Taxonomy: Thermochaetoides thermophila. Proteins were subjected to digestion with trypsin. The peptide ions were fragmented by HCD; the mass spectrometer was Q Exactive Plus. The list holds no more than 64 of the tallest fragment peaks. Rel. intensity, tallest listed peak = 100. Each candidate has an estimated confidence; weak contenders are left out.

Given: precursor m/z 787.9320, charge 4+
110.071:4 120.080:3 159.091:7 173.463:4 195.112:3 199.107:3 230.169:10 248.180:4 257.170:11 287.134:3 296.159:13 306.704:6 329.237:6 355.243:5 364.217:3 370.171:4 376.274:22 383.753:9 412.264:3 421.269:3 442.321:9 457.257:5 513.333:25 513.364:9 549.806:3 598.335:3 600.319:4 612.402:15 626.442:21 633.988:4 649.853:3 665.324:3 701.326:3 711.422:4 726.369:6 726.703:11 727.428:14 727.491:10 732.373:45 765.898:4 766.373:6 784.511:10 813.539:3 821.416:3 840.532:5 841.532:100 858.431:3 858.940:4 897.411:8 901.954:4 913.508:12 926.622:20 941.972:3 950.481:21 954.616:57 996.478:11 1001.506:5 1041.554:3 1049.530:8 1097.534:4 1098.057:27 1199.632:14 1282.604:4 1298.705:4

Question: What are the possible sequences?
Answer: (tmt)-VLALTGGLPPTPSGQTMVTGQWDVHK(tmt)
Confidence in the match: very high

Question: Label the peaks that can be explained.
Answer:
- b7, 841.532
- b8, 954.616
- y18^3+, 732.373
- y18^2+, 1098.057
- y2, 513.333
- y1, 376.274
- b4, 626.442
- y15^2+, 950.481
- a8, 926.622
- y3, 612.402
- y8, 1199.632
- y4, 727.428
- int(PPT), 296.159
- y5, 913.508
- y2^2+, 257.170
- b5, 727.491
- intact tag, 230.169
- b6, 784.511
- b2, 442.321
- y17^2+, 1049.530
- immonium W, 159.091
- b1, 329.237
- y3^2+, 306.704
- y5^2+, 457.257
- int(PSGQ), 370.171
- y15^3+, 633.988
- y8^2+, 600.319
- y9, 1298.705
- y11^2+, 765.898
- y13^2+ 13C, 858.940
- immonium H, 110.071
- y14^2+, 901.954
- y12-17^2+, 821.416
- y15-17^2+, 941.972
- y9^2+, 649.853
- y13^2+, 858.431
- int(PP), 195.112
- int(PT), 199.107
- int(GQT), 287.134
- y4^2+, 364.217
- a7, 813.539

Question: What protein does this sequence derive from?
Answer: NADH-ubiquinone oxidoreductase-like protein (CTHT_0063510, G0SEF0, Chaetomium thermophilum), residues 152 to 177.

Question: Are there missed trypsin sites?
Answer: There are none.